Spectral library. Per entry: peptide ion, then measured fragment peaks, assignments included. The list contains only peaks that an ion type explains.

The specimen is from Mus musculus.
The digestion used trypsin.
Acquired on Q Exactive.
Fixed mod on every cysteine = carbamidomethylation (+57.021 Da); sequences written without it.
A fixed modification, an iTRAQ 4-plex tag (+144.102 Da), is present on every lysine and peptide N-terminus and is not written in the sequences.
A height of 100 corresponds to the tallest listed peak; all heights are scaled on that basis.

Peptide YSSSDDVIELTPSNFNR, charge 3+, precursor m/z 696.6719
mz 102.055 intens 4 [Imm-E]
mz 120.081 intens 4 [Imm-F]
mz 136.076 intens 4 [Imm-Y]
mz 145.109 intens 9 [cleaved tag]
mz 157.097 intens 2 [PS-28 internal]
mz 175.119 intens 11 [y1]
mz 185.092 intens 4 [PS internal]
mz 215.139 intens 9 [LT internal]
mz 243.134 intens 8 [IE internal]
mz 272.135 intens 3 [y2-17]
mz 281.124 intens 2 [PSN-18 internal]
mz 299.135 intens 4 [PSN internal]
mz 308.173 intens 8 [b1]
mz 367.683 intens 7 [y6^2+]
mz 418.207 intens 3 [y7^2+]
mz 436.231 intens 3 [y3]
mz 482.238 intens 3 [b3]
mz 533.247 intens 3 [y4-17]
mz 550.274 intens 5 [y4]
mz 551.261 intens 3 [b4-18]
mz 569.270 intens 3 [b4]
mz 637.306 intens 12 [y5]
mz 684.297 intens 15 [b5]
mz 716.348 intens 3 [y6-18]
mz 717.332 intens 6 [y6-17]
mz 734.359 intens 63 [y6]
mz 781.314 intens 3 [b6-18]
mz 799.324 intens 100 [b6]
mz 835.407 intens 18 [y7]
mz 870.398 intens 5 [a7]
mz 880.384 intens 3 [b7-18]
mz 898.392 intens 55 [b7]
mz 930.478 intens 4 [y8-18]
mz 948.490 intens 13 [y8]
mz 1011.476 intens 9 [b8]
mz 1059.524 intens 5 [y9-18]
mz 1077.535 intens 11 [y9]
mz 1140.520 intens 8 [b9]
Reliability: almost certain

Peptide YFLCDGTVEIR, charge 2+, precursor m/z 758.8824
mz 102.055 intens 16 [Imm-E]
mz 120.081 intens 26 [Imm-F]
mz 136.076 intens 85 [Imm-Y]
mz 145.108 intens 56 [cleaved tag]
mz 158.092 intens 20 [y1-17]
mz 175.119 intens 79 [y1]
mz 280.180 intens 17 [a1]
mz 288.203 intens 64 [y2]
mz 308.174 intens 35 [b1]
mz 455.240 intens 14 [b2]
mz 568.324 intens 22 [b3]
mz 674.382 intens 100 [y6]
mz 789.411 intens 14 [y7]
mz 949.444 intens 50 [y8]
mz 1062.526 intens 45 [y9]
mz 1209.591 intens 39 [y10]
Reliability: almost certain

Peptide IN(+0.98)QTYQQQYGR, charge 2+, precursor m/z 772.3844
mz 136.075 intens 31 [Imm-Y]
mz 145.108 intens 47 [cleaved tag]
mz 158.092 intens 18 [y1-17]
mz 175.119 intens 100 [y1]
mz 229.128 intens 8 [QQ-28 internal]
mz 230.199 intens 9 [a1]
mz 232.140 intens 17 [y2]
mz 244.092 intens 7 [N(+0.98)Q internal]
mz 257.124 intens 18 [QQ internal]
mz 258.193 intens 19 [b1]
mz 292.129 intens 17 [YQ internal]
mz 373.220 intens 48 [b2]
mz 378.176 intens 8 [y3-17]
mz 395.204 intens 9 [y3]
mz 420.187 intens 10 [YQQ internal]
mz 501.281 intens 13 [b3]
mz 506.237 intens 11 [y4-17]
mz 584.318 intens 21 [b4-18]
mz 602.326 intens 12 [b4]
mz 634.295 intens 11 [y5-17]
mz 651.319 intens 14 [y5]
mz 765.391 intens 11 [b5]
mz 779.381 intens 15 [y6]
mz 942.441 intens 28 [y7]
mz 1043.487 intens 31 [y8]
mz 1154.524 intens 25 [y9-17]
mz 1171.549 intens 45 [y9]
mz 1286.573 intens 42 [y10]
Reliability: almost certain

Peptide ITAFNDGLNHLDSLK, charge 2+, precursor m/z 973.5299
mz 110.071 intens 33 [Imm-H]
mz 120.081 intens 14 [Imm-F]
mz 145.109 intens 100 [cleaved tag]
mz 230.198 intens 23 [a1]
mz 252.110 intens 10 [NH internal]
mz 258.193 intens 36 [b1]
mz 291.214 intens 91 [y1]
mz 359.241 intens 24 [b2]
mz 404.299 intens 19 [y2]
mz 412.266 intens 12 [b3-18]
mz 430.277 intens 51 [b3]
mz 434.200 intens 13 [TAFN internal]
mz 480.221 intens 10 [NHLD internal]
mz 491.331 intens 48 [y3]
mz 549.354 intens 14 [a4]
mz 577.345 intens 9 [b4]
mz 606.359 intens 16 [y4]
mz 691.386 intens 10 [b5]
mz 719.441 intens 17 [y5]
mz 806.416 intens 14 [b6]
mz 856.504 intens 15 [y6]
mz 1140.645 intens 8 [y9]
Reliability: almost certain